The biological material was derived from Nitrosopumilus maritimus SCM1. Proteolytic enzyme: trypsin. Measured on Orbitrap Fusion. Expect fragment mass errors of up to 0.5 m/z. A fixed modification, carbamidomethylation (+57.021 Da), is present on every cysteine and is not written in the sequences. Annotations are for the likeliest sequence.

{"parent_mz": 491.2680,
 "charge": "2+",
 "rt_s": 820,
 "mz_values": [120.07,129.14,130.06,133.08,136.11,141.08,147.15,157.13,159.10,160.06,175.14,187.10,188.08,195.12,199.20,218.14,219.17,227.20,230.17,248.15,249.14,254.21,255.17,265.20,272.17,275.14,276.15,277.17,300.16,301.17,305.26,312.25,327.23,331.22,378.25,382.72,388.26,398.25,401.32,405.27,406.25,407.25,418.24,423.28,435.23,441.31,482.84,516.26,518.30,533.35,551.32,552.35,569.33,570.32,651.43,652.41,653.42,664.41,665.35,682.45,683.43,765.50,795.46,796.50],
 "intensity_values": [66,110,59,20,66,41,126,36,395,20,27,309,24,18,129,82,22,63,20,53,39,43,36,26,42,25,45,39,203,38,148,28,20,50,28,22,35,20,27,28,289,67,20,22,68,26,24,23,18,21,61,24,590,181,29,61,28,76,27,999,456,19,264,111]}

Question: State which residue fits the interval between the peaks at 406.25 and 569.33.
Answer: Observed 163.08, residue mass 163.06, matched to tyrosine (Y).

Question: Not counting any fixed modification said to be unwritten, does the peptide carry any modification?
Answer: No.

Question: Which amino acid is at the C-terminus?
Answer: It is lysine (K).

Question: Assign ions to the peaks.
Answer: 147.15 [y1], 248.15 [y2], 305.26 [y3], 406.25 [y4], 569.33 [y5], 682.45 [y6], 795.46 [y7], 187.10 [b2], 300.16 [b3], 129.14 [y1-18], 230.17 [y2-18], 388.26 [y4-18], 551.32 [y5-18], 664.41 [y6-18], 159.10 [a2], 272.17 [a3], 136.11 [immonium Y], 407.25 [y4 M+1], 570.32 [y5 M+1], 683.43 [y6 M+1], 796.50 [y7 M+1]

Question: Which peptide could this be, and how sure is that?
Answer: DAILYTGTK (very strong, 99%)

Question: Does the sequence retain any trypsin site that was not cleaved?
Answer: It has none.

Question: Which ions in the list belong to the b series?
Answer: b2 and b3.